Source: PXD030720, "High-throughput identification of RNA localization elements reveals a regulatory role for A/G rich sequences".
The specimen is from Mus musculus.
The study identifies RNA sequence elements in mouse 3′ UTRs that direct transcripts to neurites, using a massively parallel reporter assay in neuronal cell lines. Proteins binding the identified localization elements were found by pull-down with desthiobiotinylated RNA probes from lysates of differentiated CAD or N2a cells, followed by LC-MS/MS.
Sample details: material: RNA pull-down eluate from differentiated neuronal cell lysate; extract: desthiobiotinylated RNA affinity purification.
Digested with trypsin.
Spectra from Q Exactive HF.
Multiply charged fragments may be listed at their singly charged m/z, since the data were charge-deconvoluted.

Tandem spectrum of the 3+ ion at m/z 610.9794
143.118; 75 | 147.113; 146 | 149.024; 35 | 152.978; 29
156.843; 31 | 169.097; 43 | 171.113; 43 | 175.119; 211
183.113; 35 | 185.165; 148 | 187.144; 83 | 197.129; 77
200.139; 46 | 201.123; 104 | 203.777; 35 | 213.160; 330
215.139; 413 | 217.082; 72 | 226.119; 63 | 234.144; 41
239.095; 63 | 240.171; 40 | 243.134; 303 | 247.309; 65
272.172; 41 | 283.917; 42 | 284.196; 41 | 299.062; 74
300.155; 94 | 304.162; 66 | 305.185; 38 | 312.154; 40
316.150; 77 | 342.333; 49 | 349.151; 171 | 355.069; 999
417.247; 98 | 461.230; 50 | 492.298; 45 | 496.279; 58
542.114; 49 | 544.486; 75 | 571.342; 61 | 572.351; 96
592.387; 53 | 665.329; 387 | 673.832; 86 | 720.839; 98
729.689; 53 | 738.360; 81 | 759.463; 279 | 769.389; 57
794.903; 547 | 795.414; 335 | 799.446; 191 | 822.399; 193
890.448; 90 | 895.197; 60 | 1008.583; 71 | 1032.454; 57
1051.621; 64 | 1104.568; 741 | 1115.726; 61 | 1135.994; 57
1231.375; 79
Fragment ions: 175.12 = y1; 215.14 = a2; 243.13 = b2; 304.16 = y2; 417.25 = y3; 665.33 = y11-NH3(2+); 673.83 = y11(2+); 738.36 = y12(2+); 794.90 = y13(2+); 822.40 = y6; 1104.57 = y9
Likeliest peptide: ELLEQNPGKFEELER
Assignment confidence: 99%
Calculated monoisotopic mass: 1829.9159 Da
Precursor error: +0.2 ppm
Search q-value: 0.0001